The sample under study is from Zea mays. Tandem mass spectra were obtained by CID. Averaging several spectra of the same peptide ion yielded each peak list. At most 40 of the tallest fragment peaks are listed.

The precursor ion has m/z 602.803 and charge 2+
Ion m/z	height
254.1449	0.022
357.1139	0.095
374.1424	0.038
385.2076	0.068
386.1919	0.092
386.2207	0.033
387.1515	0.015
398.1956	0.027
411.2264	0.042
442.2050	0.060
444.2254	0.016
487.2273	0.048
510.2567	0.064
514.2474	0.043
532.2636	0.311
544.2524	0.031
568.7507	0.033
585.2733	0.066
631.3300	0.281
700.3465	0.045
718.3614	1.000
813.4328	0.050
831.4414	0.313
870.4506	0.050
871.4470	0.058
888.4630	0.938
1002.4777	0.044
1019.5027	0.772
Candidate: GQMGLSVEQQK (0.99)
Chemical formula: C49H85N15O18S | Order taken from the database: G1-Q2, E8-K11
Peak annotations: {"y6": 718.3614, "y8": 888.4630, "y9": 1019.5027, "y7": 831.4414, "y4": 532.2636, "y5": 631.3300, "b4-NH3": 357.1139, "y3-H2O": 385.2076, "y9++": 510.2567, "y7-H2O": 813.4328, "y8-H2O": 870.4506, "b5": 487.2273, "y6-H2O": 700.3465, "y9-NH3": 1002.4777, "y4-H2O": 514.2474, "b4": 374.1424}